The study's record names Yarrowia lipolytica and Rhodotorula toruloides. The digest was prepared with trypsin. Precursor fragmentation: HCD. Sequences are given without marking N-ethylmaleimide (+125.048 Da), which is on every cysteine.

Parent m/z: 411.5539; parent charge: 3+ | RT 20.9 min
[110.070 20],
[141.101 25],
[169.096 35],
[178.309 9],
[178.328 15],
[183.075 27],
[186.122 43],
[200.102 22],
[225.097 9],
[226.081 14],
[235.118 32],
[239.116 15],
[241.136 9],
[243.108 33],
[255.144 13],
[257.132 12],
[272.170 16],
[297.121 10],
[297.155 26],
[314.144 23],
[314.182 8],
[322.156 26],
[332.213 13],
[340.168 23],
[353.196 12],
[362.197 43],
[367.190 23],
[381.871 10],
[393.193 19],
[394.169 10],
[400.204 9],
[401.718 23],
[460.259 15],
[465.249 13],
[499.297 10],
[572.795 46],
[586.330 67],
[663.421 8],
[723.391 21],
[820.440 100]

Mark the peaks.
272.170 = y2+, 499.297 = y4+, 586.330 = y5+, 723.391 = y6+, 362.197 = y6++, 820.440 = y7+, 460.259 = y8++, 200.102 = b2+, 314.144 = b3+, 255.144 = y2-NH3+, 353.196 = y6-H2O++, 401.718 = y7-H2O++, 572.795 = y10-NH3++, 183.075 = b2-NH3+, 297.121 = b3-NH3+, 225.097 = internal-HS, 235.118 = internal-PH, 243.108 = internal-QN, 110.070 = imm H

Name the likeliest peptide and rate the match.
AQNVPHSNIPR [99%]

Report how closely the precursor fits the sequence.
Compared with the calculated m/z (411.5547), the error amounts to -1.9 ppm.